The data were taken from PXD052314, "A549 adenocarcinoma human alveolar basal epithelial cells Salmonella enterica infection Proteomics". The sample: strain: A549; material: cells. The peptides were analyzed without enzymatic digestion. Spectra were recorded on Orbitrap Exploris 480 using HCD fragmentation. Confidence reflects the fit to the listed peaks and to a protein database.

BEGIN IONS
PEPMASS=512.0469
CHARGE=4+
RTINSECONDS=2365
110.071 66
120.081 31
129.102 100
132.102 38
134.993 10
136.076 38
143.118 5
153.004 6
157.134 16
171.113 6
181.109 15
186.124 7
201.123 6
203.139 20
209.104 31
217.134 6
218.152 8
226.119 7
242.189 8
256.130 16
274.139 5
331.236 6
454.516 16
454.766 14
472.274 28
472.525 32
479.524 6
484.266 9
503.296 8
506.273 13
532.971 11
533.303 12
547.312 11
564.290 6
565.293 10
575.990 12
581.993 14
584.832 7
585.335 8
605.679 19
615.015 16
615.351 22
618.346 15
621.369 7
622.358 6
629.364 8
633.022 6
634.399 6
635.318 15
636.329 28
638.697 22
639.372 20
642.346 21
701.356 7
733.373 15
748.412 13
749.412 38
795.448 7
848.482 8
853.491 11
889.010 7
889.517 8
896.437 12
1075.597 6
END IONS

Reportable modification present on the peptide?
No, there is none to report.

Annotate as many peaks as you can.
y1 = 132.102, y2 = 203.139, y6 = 634.399, y10²⁺ = 503.296, b2 = 209.104, b11²⁺ = 584.832, b12²⁺ = 642.346, b15³⁺ = 532.971, b16³⁺ = 581.993, b17³⁺ = 615.015, b18³⁺ = 638.697, a2 = 181.109, imm H = 110.071, imm F = 120.081, imm Y = 136.076, b15³⁺ isotope = 533.303, b11²⁺ isotope = 585.335, b17³⁺ isotope = 615.351

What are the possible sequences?
HAYIRKLTGGADKGKFVAL
Confidence in the match: firm, 99%

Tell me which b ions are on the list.
b2, b11, b12, b15, b16, b17 and b18.

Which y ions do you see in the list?
y1, y2, y6 and y10.

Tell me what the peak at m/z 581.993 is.
m/z 581.993, ion b16³⁺, the first 16 residues (HAYIRKLTGGADKGKF), charge 3+.

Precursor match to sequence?
Error +0.2 ppm vs. calculated m/z 512.0468.